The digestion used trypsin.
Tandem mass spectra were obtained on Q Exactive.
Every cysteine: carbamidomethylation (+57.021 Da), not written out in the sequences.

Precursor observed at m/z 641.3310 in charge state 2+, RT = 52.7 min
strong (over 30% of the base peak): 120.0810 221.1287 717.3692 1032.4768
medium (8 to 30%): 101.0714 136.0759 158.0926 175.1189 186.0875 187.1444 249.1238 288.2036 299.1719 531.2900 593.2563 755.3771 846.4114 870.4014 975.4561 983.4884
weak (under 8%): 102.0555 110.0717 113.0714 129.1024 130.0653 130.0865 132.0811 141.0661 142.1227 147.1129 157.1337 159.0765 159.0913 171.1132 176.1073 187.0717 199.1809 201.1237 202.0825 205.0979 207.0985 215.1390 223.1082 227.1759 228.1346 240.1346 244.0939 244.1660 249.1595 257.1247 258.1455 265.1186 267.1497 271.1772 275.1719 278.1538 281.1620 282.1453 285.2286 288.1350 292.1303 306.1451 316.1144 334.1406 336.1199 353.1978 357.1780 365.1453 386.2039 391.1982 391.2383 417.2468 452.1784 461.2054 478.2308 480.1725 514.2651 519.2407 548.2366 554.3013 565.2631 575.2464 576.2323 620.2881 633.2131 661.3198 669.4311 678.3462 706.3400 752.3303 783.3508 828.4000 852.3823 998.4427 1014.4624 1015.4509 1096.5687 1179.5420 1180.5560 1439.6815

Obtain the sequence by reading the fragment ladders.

The 2+ precursor ion, m/z 641.3310, has neutral mass 1280.647 Da.

y ions read from the C-terminal end; the starting point is water plus a proton (19.018):
y1 147.1129: +128.0951 = K
y2 278.1538: +131.0409 = M
y3 391.2383: +113.0845 = L/I
y4 554.3013: +163.0630 = Y
y6 755.3771: +201.0758 = tentatively N + S, order unknown
y7 870.4014: +115.0243 = D
y8 983.4884: +113.0870 = L/I
y9 1096.5687: +113.0803 = L/I
Delta mass, final y ion to intact peptide (MH+): 185.09 = tentatively A + N, or G + Q, order unknown

b series, N-terminal residue first, counted from a proton (1.007):
b2 186.0875: +185.0802 = tentatively A + N, or G + Q, order unknown
b3 299.1719: +113.0844 = L/I

Reading, N- to C-terminus: [185.0802 Da]LLD[201.0758 Da]YLMK (unresolved stretches are given as masses). L is written for L/I.

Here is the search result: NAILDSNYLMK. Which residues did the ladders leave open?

NA weighs 185.080, for the gap of 185.0802.
SN weighs 201.075, for the gap of 201.0758.
The whole peptide comes to 1280.643 Da, against 1280.647 measured.

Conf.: firm, 99%
Identified fragments: y1 (147.11), y2 (278.15), y3 (391.24), y4 (554.30), y6 (755.38), y7 (870.40), y8 (983.49), y9 (1096.57), b2 (186.09), b3 (299.17), y1-H2O (129.10), y1-NH3 (130.09), b3-H2O (281.16), b3-NH3 (282.15), a2 (158.09), a3 (271.18), SNY internal (365.15), NYL internal (391.20), SNYL internal (478.23), DSNY internal (480.17), imm. Y (136.08)
Likely co-fragmented peptide: TFGEEWNELR (2+), giving y1 (175.12), b2 (249.12), y2 (288.20), b3 (306.15), y3 (417.25), y4 (531.29), y5 (717.37), y6 (846.41), y7 (975.46), y8 (1032.48), y9 (1179.54)